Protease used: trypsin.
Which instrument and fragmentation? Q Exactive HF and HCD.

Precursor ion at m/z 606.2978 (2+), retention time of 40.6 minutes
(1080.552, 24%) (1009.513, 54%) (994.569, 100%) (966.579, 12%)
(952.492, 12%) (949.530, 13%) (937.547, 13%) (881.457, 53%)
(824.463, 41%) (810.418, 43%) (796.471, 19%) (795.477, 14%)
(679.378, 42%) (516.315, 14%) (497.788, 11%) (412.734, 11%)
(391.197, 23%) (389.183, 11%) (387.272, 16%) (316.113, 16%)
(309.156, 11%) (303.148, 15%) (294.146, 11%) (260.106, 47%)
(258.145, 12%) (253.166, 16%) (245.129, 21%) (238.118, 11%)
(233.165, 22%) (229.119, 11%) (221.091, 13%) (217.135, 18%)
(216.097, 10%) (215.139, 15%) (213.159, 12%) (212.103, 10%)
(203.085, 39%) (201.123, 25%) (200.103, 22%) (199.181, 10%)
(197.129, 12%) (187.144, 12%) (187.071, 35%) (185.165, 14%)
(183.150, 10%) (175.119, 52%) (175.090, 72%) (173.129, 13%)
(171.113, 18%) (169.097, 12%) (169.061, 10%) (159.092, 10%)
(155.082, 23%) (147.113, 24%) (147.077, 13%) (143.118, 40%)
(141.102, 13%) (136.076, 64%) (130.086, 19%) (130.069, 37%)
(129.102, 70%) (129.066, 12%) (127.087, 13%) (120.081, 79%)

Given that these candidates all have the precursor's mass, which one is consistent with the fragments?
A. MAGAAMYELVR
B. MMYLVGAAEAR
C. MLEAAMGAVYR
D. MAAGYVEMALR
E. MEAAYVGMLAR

Candidate A. Matched b and y ions stand at 11 for A, 2 for B, 3 for C, 5 for D and 2 for E.

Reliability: 99%
Assigned peaks: 175.090 is a2, 136.076 is immonium Y, 1009.513 is y9, 881.457 is y7, 175.119 is y1, 260.106 is b3, 810.418 is y6, 679.378 is y5, 203.085 is b2, 1080.552 is y10, 200.103 is internal AGA, 387.272 is y3, 516.315 is y4, 952.492 is y8